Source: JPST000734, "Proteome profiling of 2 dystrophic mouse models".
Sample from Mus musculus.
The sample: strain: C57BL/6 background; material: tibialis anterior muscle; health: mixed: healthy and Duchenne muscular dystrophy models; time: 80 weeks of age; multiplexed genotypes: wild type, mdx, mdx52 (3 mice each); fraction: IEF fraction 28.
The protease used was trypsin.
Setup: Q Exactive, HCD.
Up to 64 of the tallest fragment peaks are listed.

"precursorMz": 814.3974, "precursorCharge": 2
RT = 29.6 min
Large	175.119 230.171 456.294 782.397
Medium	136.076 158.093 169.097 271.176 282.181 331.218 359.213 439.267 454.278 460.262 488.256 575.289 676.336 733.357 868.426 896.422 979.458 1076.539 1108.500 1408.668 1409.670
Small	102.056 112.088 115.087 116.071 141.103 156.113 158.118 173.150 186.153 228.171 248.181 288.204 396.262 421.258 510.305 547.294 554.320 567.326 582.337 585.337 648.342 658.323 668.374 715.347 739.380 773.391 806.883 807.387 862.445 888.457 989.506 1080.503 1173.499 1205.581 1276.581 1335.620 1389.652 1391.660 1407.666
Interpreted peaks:
175.119: y1 +R
288.204: y2 +L
456.294: y4 +PA
585.337: y5 +E
359.213: b1 +[TMT6plex]-E
488.256: b2 +E
575.289: b3 +S
676.336: b4 +T
733.357: b5 +G
896.422: b6 +Y
158.093: y1-NH3
271.176: y2-NH3
439.267: y4-NH3
567.326: y5-H2O
668.374: y6-CH4SO
888.457: y8-CH4SO
989.506: y9-CH4SO
1076.539: y10-CH4SO
1205.581: y11-CH4SO
658.323: b4-H2O
715.347: b5-H2O
979.458: b7-CH4SO
1108.500: b8-CH4SO
331.218: a1
460.262: a2
547.294: a3
648.342: a4
868.426: a6
782.397: parent-CH4SO++
141.103: PA-CO internal
169.097: PA internal
282.181: PAL internal
102.056: imm E
112.088: imm R-NH3
136.076: imm Y
230.171: intact tag
Proposed sequence: [TMT6plex]-EESTGYM[Oxidation]EPALR, 0.99
Modified residues: a TMT 6/10/11-plex tag on the N-terminus and oxidation on M7; Error: +2.5 ppm; Protein: Ryanodine receptor 1 (Ryr1, E9PZQ0); Location: 4631-4642; Protein's organism: Mus musculus; Measured neutral mass: 1626.780 Da; Peptide ends: one end was not made by the enzyme